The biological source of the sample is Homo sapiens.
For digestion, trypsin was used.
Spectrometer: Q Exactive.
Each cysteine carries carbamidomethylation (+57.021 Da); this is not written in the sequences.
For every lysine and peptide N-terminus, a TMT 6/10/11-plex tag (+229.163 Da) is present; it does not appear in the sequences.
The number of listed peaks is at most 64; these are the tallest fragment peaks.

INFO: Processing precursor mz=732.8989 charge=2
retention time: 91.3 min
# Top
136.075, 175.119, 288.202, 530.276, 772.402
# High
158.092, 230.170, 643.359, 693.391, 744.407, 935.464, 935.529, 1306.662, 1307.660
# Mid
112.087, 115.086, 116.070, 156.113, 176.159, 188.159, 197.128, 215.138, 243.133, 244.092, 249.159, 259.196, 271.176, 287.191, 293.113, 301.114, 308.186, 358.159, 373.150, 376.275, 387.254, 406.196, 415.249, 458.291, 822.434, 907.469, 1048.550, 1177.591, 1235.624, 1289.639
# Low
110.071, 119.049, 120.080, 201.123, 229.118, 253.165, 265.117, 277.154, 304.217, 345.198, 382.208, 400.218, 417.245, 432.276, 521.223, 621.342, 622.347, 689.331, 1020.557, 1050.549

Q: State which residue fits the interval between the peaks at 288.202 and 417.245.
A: The match is glutamate (E): gap 129.043, residue mass 129.043.

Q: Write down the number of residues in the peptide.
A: A total of 10 residues.

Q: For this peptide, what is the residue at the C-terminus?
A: Arginine, written R.

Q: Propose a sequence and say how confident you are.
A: GQDIEYIEIR (confidence 99%)

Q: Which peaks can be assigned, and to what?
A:
175.12 y1
288.20 y2
417.25 y3
693.39 y5
822.43 y6
1050.55 y8
287.19 b1
415.25 b2
530.28 b3
643.36 b4
772.40 b5
935.46 b6
1048.55 b7
1177.59 b8
158.09 y1-NH3
271.18 y2-NH3
400.22 y3-NH3
259.20 a1
387.25 a2
744.41 a5
907.47 a6
1020.56 a7
201.12 internal DI-CO
215.14 internal IE-CO
229.12 internal DI
243.13 internal IE
244.09 internal QD
249.16 internal YI-CO
265.12 internal EY-CO
277.15 internal YI
293.11 internal EY
358.16 internal DIE
406.20 internal IEY
521.22 internal DIEY
112.09 imm R-NH3
136.08 imm Y
230.17 tag ion

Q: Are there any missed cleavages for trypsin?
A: Count: 0.

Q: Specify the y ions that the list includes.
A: y1, y2, y3, y5, y6 and y8.

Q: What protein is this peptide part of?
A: DNA repair protein RAD50 (RAD50, Q92878), residues 1157 to 1166.

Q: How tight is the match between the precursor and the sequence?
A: +0.6 ppm, based on a calculated m/z of 732.8984.